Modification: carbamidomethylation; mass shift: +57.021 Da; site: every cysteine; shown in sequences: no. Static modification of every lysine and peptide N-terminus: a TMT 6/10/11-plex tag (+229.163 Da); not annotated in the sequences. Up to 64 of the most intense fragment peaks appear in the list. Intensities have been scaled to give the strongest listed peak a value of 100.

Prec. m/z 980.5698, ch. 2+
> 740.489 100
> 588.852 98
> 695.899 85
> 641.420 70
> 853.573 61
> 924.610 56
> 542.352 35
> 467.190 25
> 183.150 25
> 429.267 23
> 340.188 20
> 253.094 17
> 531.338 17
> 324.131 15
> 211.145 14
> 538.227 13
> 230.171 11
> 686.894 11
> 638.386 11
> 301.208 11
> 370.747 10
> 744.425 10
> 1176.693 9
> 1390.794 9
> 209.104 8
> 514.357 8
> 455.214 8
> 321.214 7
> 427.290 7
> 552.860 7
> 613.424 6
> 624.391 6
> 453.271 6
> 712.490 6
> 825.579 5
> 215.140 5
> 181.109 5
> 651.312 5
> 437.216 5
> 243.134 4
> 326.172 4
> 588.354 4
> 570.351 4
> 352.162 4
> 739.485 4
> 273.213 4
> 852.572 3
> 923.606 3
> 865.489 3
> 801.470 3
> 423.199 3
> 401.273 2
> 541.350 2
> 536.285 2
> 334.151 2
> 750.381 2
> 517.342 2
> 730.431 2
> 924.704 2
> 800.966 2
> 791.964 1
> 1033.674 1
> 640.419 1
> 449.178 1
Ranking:
1. AQLVVIAHDVDPIELV (confidence 99%)
Calculated monoisotopic mass: 1959.1244 Da | Mass error: +0.3 ppm | Source protein: Large ribosomal subunit protein eL8 (RPL7A, P62424) | Location: 152-167 | Neutral mass: 1959.125 Da | Peptide ends: one end was not made by the enzyme | Stretches of unproven order: L15-V16
Assigned peaks: y5 = 570.351, b1 = 301.208, b2 = 429.267, b3 = 542.352, b4 = 641.420, b5 = 740.489, b6 = 853.573, b7 = 924.610, b8++ = 531.338, b9 = 1176.693, b9++ = 588.852, b10++ = 638.386, b11 = 1390.794, b11++ = 695.899, b12++ = 744.425, b13++ = 800.966, b14++ = 865.489, b4-NH3 = 624.391, b11-H2O++ = 686.894, b13-H2O++ = 791.964, a1 = 273.213, a2 = 401.273, a3 = 514.357, a4 = 613.424, a5 = 712.490, a6 = 825.579, int AH-CO = 181.109, int PI-CO = 183.150, int AH = 209.104, int PI = 211.145, int IE-CO = 215.140, int IE = 243.134, int HD = 253.094, int AHD = 324.131, int DPI = 326.172, int PIE = 340.188, int HDV = 352.162, int AHDV = 423.199, int IAHD = 437.216, int PIEL = 453.271, int DPIE = 455.214, int HDVD = 467.190, tag ion = 230.171

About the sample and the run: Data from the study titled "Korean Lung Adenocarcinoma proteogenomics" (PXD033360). Species sampled: Homo sapiens. Sample conditions: material: lung tissue; clinical group: never-smoker lung adenocarcinoma without EGFR or ALK alteration; extract: tryptic peptides, high-pH reversed-phase fraction, global proteome; fraction: 14. The proteins had been digested by trypsin. Recorded with HCD fragmentation (instrument: Q Exactive).